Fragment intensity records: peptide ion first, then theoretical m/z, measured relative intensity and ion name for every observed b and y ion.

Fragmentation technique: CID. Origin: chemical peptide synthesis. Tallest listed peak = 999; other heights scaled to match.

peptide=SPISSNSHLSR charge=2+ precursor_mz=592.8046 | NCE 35
175.119 (int. 140) = y1
185.092 (int. 36) = b2
262.151 (int. 220) = y2
298.176 (int. 173) = b3
300.167 (int. 28) = y5 2+
357.188 (int. 61) = y6 2+
375.235 (int. 276) = y3
385.208 (int. 298) = b4
444.220 (int. 211) = y8 2+
462.233 (int. 47) = b9 2+
472.240 (int. 92) = b5
500.762 (int. 716) = y9 2+
505.749 (int. 54) = b10 2+
512.294 (int. 333) = y4
549.289 (int. 573) = y10 2+
586.283 (int. 153) = b6
599.326 (int. 156) = y5
673.315 (int. 25) = b7
713.369 (int. 342) = y6
800.401 (int. 644) = y7
810.374 (int. 133) = b8
887.433 (int. 999) = y8
923.458 (int. 214) = b9
1000.517 (int. 185) = y9
1010.490 (int. 134) = b10

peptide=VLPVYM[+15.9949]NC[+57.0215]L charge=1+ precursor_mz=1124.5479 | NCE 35
406.175 (int. 14) = y3
409.281 (int. 2) = b4
553.211 (int. 28) = y4
572.344 (int. 4) = b5
716.274 (int. 145) = y5
719.380 (int. 45) = b6
815.343 (int. 5) = y6
833.423 (int. 43) = b7
912.395 (int. 999) = y7
993.453 (int. 103) = b8
1025.479 (int. 9) = y8

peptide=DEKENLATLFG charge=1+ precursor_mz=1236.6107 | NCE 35
373.172 (int. 4) = b3
437.239 (int. 6) = y4
502.214 (int. 30) = b4
508.277 (int. 5) = y5
616.257 (int. 43) = b5
621.361 (int. 7) = y6
729.341 (int. 121) = b6
735.404 (int. 27) = y7
800.378 (int. 244) = b7
864.446 (int. 23) = y8
901.426 (int. 185) = b8
992.541 (int. 85) = y9
1014.510 (int. 999) = b9
1121.584 (int. 223) = y10
1161.579 (int. 859) = b10

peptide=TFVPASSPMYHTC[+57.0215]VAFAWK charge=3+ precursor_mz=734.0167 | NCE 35
249.123 (int. 74) = b2
276.152 (int. 1) = y4 2+
333.192 (int. 1) = y2
348.192 (int. 78) = b3
361.205 (int. 1) = y6 2+
404.229 (int. 1) = y3
441.221 (int. 1) = y7 2+
445.245 (int. 2) = b4
516.282 (int. 5) = b5
551.298 (int. 3) = y4
560.274 (int. 4) = y9 2+
603.314 (int. 9) = b6
609.784 (int. 2) = b11 2+
622.335 (int. 2) = y5
641.805 (int. 4) = y10 2+
660.308 (int. 4) = b12 2+
690.346 (int. 13) = b7
707.326 (int. 9) = y11 2+
721.403 (int. 2) = y6
740.323 (int. 1) = b13 2+
755.852 (int. 18) = y12 2+
787.398 (int. 1) = b8
799.368 (int. 18) = y13 2+
825.376 (int. 2) = b15 2+
842.884 (int. 26) = y14 2+
878.403 (int. 17) = y15 2+
881.434 (int. 1) = y7
898.910 (int. 3) = b16 2+
918.439 (int. 17) = b9
926.929 (int. 999) = y16 2+
934.429 (int. 3) = b17 2+
976.463 (int. 97) = y17 2+
982.482 (int. 4) = y8
1027.469 (int. 4) = b18 2+
1049.998 (int. 2) = y18 2+
1081.502 (int. 1) = b10
1119.540 (int. 1) = y9
1218.561 (int. 1) = b11
1282.604 (int. 1) = y10
1319.609 (int. 1) = b12
1413.644 (int. 1) = y11
1510.697 (int. 1) = y12

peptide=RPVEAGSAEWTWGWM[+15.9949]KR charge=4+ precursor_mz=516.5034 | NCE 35
152.111 (int. 2) = y2 2+
175.119 (int. 64) = y1
177.118 (int. 6) = b3 2+
241.640 (int. 191) = b4 2+
254.161 (int. 473) = b2
277.158 (int. 207) = b5 2+
293.815 (int. 14) = y6 3+
303.214 (int. 33) = y2
305.669 (int. 167) = b6 2+
318.668 (int. 47) = y4 2+
347.179 (int. 47) = y5 2+
349.185 (int. 137) = b7 2+
353.230 (int. 374) = b3
384.704 (int. 169) = b8 2+
389.524 (int. 213) = y8 3+
440.218 (int. 302) = y6 2+
449.225 (int. 359) = b9 2+
450.249 (int. 109) = y3
456.217 (int. 202) = y10 3+
482.272 (int. 627) = b4
485.228 (int. 369) = y11 3+
490.742 (int. 425) = y7 2+
504.235 (int. 722) = y12 3+
527.914 (int. 229) = y13 3+
542.265 (int. 70) = b10 2+
553.309 (int. 278) = b5
570.928 (int. 30) = y14 3+
583.782 (int. 968) = y8 2+
592.788 (int. 123) = b11 2+
603.951 (int. 976) = y15 3+
610.331 (int. 157) = b6
630.298 (int. 102) = b16 3+
636.302 (int. 72) = y16 3+
636.329 (int. 72) = y4
648.303 (int. 999) = y9 2+
683.822 (int. 402) = y10 2+
685.828 (int. 40) = b12 2+
693.350 (int. 122) = y5
697.363 (int. 119) = b7
714.339 (int. 35) = b13 2+
727.338 (int. 321) = y11 2+
755.848 (int. 554) = y12 2+
768.400 (int. 13) = b8
791.367 (int. 352) = y13 2+
807.378 (int. 24) = b14 2+
879.429 (int. 60) = y6
880.896 (int. 16) = b15 2+
897.442 (int. 20) = b9
905.422 (int. 3) = y15 2+

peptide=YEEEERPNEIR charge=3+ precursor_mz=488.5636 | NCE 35
175.119 (int. 24) = y1
209.126 (int. 1) = y3 2+
266.148 (int. 125) = y4 2+
288.203 (int. 257) = y2
293.113 (int. 999) = b2
314.674 (int. 62) = y5 2+
392.725 (int. 230) = y6 2+
417.246 (int. 17) = y3
418.675 (int. 65) = b6 2+
422.156 (int. 130) = b3
457.246 (int. 718) = y7 2+
467.201 (int. 22) = b7 2+
521.767 (int. 571) = y8 2+
524.223 (int. 9) = b8 2+
531.289 (int. 12) = y4
551.198 (int. 70) = b4
586.289 (int. 48) = y9 2+
588.744 (int. 118) = b9 2+
628.341 (int. 97) = y5
645.286 (int. 22) = b10 2+
650.810 (int. 806) = y10 2+
680.241 (int. 16) = b5
784.442 (int. 2) = y6
836.342 (int. 16) = b6
933.395 (int. 1) = b7
1047.438 (int. 1) = b8